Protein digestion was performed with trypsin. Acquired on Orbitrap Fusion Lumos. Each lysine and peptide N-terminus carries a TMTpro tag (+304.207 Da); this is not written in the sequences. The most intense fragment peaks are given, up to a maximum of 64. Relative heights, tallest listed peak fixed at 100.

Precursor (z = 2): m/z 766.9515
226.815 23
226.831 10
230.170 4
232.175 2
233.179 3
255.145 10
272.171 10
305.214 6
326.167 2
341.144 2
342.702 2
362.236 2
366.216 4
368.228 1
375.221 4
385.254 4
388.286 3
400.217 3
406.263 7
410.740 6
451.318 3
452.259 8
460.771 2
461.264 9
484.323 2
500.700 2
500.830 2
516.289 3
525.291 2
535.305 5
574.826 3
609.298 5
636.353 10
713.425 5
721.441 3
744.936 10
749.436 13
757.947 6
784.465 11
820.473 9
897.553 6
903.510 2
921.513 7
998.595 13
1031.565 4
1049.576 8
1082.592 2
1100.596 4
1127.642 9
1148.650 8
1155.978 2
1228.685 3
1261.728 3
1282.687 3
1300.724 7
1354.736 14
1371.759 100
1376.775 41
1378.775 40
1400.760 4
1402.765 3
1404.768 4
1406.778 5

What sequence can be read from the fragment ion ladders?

The 2+ precursor at m/z 766.9515 corresponds to a neutral mass of 1531.888 Da.

y series, C-terminal end first, starting from the mass of water plus a proton (19.018):
y2 272.171: +253.153 = a gap that could be P + R
y3 385.254: +113.083 = L/I
y4 484.323: +99.069 = V
y6 713.425: +229.102 = a gap that could be Q + T
y7 784.465: +71.040 = A
y8 897.553: +113.088 = L/I
y9 998.595: +101.042 = T
y10 1127.642: +129.047 = E
Whole peptide (MH+) minus the last y ion: 405.25 = T with the terminal +304.21

b ions, from the N-terminus, starting at a proton (1.007):
b1 406.263: +405.256 = T with the terminal +304.21
b2 535.305: +129.042 = E
b3 636.353: +101.048 = T
b4 749.436: +113.083 = L/I
b5 820.473: +71.037 = A
b6 921.513: +101.040 = T
b7 1049.576: +128.063 = Q
b8 1148.650: +99.074 = V
b9 1261.728: +113.078 = L/I
Remaining mass between the last b ion and MH+ - H2O: 253.16 = a gap that could be P + R

Sequence with mass gaps: TETLATQVL{253.153}. Mass does not tell L from I, so L stands for either.

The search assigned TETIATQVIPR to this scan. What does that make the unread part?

253.153: PR, 253.154 by calculation
Peptide mass: 1531.889 Da (calculated).

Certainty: 0.99
Interpreted peaks:
b4 749.436
y9 998.595
y7 784.465
y2-NH3 255.145
b3 636.353
y2 272.171
b5 820.473
y10 1127.642
b8 1148.650
b7 1049.576
b6 921.513
b1 406.263
precursor-H2O++ 757.947
cleaved tag 305.214
y8 897.553
b2 535.305
y6 713.425
b7-H2O 1031.565
y3 385.254
a4 721.441
b9 1261.728
int. ATQV 400.217
b6-H2O 903.510
y4 484.323
y3-NH3 368.228